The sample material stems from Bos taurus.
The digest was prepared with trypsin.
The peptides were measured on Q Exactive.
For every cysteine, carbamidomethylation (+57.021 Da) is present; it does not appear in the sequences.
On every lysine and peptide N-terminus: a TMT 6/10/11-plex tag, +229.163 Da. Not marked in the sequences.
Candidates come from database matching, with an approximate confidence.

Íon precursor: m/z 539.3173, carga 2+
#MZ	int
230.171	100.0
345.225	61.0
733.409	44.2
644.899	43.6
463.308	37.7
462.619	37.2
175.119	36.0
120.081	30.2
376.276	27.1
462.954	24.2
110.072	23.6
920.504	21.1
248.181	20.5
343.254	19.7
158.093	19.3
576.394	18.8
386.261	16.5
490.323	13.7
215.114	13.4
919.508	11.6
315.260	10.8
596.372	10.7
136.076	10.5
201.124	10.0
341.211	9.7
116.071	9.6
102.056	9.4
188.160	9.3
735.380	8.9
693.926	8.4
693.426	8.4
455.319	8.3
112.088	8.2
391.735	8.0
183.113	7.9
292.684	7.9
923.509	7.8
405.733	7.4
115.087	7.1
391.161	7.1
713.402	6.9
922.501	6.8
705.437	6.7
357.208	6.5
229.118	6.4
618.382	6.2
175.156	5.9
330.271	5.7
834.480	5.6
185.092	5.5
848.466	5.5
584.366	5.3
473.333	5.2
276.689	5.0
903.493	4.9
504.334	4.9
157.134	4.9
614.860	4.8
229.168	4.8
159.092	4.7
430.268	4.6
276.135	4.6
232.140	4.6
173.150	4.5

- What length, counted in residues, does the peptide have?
  7 residues in total.

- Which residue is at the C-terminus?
  R, that is, arginine.

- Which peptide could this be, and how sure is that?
  LFQDLGR
How sure: 0.99
Runners-up: n/a

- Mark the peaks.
  230.171: tag ion, 345.225: y3+, 733.409: b4+, 175.119: y1+, 120.081: imm(F), 343.254: b1+, 158.093: y1-NH3+, 490.323: b2+, 215.114: y2-NH3+, 315.260: a1+, 735.380: y6+, 112.088: imm(R-NH3), 391.161: int(FQD), 618.382: b3+, 232.140: y2+

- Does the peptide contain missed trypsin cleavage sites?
  It has none.

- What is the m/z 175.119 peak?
  m/z 175.119 corresponds to y1+, i.e. the last residue (R), charge 1+.

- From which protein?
  Maestro heat like repeat family member 6 (MROH6, F1N2L5), residues 627 to 633 (not unique: other genes encoding it, 1).

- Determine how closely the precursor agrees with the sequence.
  theoretical_mz=539.3163; error=+1.8 ppm.